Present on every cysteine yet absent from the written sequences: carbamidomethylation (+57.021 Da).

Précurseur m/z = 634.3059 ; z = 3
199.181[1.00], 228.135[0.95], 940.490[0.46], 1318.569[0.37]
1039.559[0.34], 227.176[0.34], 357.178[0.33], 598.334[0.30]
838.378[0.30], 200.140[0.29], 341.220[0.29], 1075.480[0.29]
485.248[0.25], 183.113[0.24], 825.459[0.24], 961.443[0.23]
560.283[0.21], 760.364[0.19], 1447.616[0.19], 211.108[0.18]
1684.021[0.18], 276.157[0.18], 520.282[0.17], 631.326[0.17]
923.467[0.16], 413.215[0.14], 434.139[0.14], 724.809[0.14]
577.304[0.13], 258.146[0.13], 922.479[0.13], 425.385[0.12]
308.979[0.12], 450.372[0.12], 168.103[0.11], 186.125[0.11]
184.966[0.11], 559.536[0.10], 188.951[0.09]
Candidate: LLNLENENSNEAFHEK - near certain
Modifications: none | Monoisotopic mass: 1899.8963 Da | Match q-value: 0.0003 | From protein: DNA-directed DNA polymerase (PBANKA_1129100, A0A509AL31) | Location: 2652-2667 | Measured neutral mass: 1899.896 Da
Marked peaks:
199.181  a2
227.176  b2
258.146  y2-H2O
276.157  y2
341.220  b3
357.178  internal-NLE
413.215  y3
560.283  y4
631.326  y5
760.364  y6
922.479  b8-H2O
940.490  b8
961.443  y8
1075.480  y9
1318.569  y11
1447.616  y12
Probably mixed in: INVDNIISNHK (2+), giving b2 228.135, y4 485.248, y5 598.334, y7 825.459, y9 1039.559

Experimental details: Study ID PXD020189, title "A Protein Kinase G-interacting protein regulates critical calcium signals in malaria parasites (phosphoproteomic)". Material from Plasmodium berghei ANKA was analysed. Recorded for this sample: strain: ANKA. The protein sample was treated with trypsin for digestion. Instrument of acquisition: Orbitrap Fusion Lumos.